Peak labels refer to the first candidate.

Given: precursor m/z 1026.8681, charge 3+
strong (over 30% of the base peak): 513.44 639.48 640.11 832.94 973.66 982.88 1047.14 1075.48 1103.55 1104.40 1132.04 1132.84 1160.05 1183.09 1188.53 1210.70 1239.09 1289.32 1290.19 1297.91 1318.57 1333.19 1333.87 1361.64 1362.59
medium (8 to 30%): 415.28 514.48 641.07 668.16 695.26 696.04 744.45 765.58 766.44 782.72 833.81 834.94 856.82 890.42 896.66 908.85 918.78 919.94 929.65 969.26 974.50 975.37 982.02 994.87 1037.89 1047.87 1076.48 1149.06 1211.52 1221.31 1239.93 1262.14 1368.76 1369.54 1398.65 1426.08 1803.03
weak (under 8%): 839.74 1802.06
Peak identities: y4 (513.44), y4 isotope (514.48), y11^2 (639.48), y14^2 (832.94), y15^2 (890.42), y17^2 (982.02), y18^2 (1075.48), y19^2 (1132.04), y20^2 (1188.53), y21^2 (1239.09), y22^2 (1289.32), y24^2 (1361.64), b14-NH3 (1398.65), b17 (1802.06)
ID: DGNASGTTLLE[+57.0215]ALDC[+57.0215]ILPPTRPTDKPLR
Assignment confidence: outside chance, 20%
Other possibilities: DGNASGTTLLEALD[+57.0215]C[+57.0215]ILPPTRPTDKPLR (outside chance, 10%); D[+57.0215]GNASGTTLLEALDC[+57.0215]ILPPTRPTDKPLR (outside chance, 5%); anything else (favoured, 65%)
Too few site-determining ions to place the modification firmly.

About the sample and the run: The sample under study is from Homo sapiens. BioID proximity biotinylation was used to map the in-cell neighbours of the invadopodia protein Tks5 in MDA-MB-231 breast cancer cells seeded on gelatin. Biotinylated proteins captured from cells expressing full-length Tks5-BirA*, PX-domain-deleted Tks5-BirA* (short form, not localized to invadopodia) or BirA* alone were compared by label-free quantification, with biological duplicates each injected three times. The sample: strain: MDA-MB-231; material: cells; extract: avidin pulldown of biotinylated proteins. The protease used was trypsin. Mass spectrometer: LTQ Orbitrap Velos. Fragment tolerance: 0.5 m/z.